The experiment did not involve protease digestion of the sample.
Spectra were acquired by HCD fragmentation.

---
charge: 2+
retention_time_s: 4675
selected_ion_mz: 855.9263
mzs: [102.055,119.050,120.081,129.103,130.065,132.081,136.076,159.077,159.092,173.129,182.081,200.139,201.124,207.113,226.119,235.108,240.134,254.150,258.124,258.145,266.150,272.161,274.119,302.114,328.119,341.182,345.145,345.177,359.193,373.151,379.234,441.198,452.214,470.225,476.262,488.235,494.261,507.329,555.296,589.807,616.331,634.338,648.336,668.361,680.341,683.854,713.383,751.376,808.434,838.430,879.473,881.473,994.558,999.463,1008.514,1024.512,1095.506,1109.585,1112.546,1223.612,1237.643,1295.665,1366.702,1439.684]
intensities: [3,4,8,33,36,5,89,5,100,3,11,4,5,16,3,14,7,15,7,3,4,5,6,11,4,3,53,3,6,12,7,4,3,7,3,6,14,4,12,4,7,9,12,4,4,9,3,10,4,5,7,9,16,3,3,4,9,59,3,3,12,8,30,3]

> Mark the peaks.
y1 +Y 182.081, y2 +Y 345.145, y9 1095.506, y10 +K 1223.612, y12 +SE 1439.684, b2 +AS 159.077, b3 +L 272.161, b4 +S 359.193, b5 +E 488.235, b6 +K 616.331, b7 +P 713.383, b9 +PA 881.473, b10 +I 994.558, b11 +D 1109.585, b11(2+) 555.296, b12 +W 1295.665, b12(2+) 648.336, b13 +A 1366.702, b13(2+) 683.854, b3-18 254.150, b4-18 341.182, b5-18 470.225, int. SL-28 173.129, int. SL 201.124, int. AY-28 207.113, int. AY 235.108, int. EK-18 240.134, int. WA 258.124, int. EK 258.145, int. PPA 266.150, int. DW-28 274.119, int. DW 302.114, int. SEK 345.177, int. DWA 373.151, int. PPAI 379.234, int. PPAID 494.261, int. PPAIDW 680.341, imm. E 102.055, imm. Y 136.076, imm. W 159.092

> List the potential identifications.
{"ASLSEKPPAIDWAYY": "99%"}

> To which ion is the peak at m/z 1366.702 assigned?
For m/z 1366.702, the assignment is b13: the first 13 residues (ASLSEKPPAIDWA), charge 1+.

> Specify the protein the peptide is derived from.
ATP synthase peripheral stalk subunit d, mitochondrial (Atp5pd, Q9DCX2), residues 43 to 57.

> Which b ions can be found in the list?
b2, b3, b4, b5, b6, b7, b9, b10, b11, b12 and b13.